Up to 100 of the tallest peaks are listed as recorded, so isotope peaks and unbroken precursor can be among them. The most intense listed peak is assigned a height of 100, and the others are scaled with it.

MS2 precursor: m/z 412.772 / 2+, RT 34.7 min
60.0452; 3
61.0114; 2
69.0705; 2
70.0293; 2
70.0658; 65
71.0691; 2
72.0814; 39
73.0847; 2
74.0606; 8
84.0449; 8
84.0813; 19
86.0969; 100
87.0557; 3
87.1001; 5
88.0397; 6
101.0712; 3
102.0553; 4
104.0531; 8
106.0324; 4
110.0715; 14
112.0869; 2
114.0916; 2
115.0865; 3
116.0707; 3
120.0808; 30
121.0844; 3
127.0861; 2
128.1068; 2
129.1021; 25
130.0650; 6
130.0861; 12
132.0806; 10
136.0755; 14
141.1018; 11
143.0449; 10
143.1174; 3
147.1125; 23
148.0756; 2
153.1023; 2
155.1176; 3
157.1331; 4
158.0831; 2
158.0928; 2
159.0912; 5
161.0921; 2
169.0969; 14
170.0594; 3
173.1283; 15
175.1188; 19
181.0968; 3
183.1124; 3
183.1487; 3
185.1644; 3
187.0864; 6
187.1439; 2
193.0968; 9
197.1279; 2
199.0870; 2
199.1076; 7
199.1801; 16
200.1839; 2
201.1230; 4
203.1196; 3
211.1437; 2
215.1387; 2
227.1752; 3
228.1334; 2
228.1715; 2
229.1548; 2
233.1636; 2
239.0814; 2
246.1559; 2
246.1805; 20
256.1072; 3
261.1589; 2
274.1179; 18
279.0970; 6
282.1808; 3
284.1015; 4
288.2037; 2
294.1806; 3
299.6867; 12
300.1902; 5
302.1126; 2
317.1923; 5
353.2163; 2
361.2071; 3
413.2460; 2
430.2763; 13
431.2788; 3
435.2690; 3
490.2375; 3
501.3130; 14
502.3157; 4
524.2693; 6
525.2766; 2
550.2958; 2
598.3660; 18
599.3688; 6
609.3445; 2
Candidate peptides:
1) LLPALAAR - 99%
Modifications: none; Formula: C38H69N11O9; Bond coverage: 6 of 7; Neutral mass: 823.529 Da; Order not fixed by the main ion series: none
Peaks accounted for: 175.1188: y(1) | 246.1559: y(2) | 317.1923: y(3) | 430.2763: y(4) | 501.3130: y(5) | 598.3660: y(6) | 299.6867: y(6)++ | 227.1752: b(2) | 158.0928: y(1)-NH3 | 199.1801: a(2) | 282.1808: LPA internal | 353.2163: PALA internal | 70.0658: Imm-P | 86.0969: Imm-L/I | 112.0869: Imm-R-NH3 | 71.0691: Imm-P 13C | 87.1001: Imm-L/I 13C | 200.1839: a(2) 13C | 300.1902: y(6)++ 13C | 431.2788: y(4) 13C | 502.3157: y(5) 13C | 599.3688: y(6) 13C

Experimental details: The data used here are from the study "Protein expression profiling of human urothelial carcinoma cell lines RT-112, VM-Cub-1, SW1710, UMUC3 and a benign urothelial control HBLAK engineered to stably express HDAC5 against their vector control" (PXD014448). This sample is of Homo sapiens origin. Cells lysed in urea/thiourea/CHAPS buffer, proteins stacked in acrylamide gel, in-gel trypsin digestion; label-free LC-MS on Ultimate 3000 RSLC with 2 h gradient and Q Exactive Plus, data-dependent top10; MaxQuant LFQ. Sample conditions: strain: UM-UC-3; material: cultured cells; genotype: HDAC5 overexpression (lentiviral); health: urothelial carcinoma; medium: DMEM GlutaMAX with 10% fetal calf serum. Proteins were digested with trypsin. Fragmentation by HCD.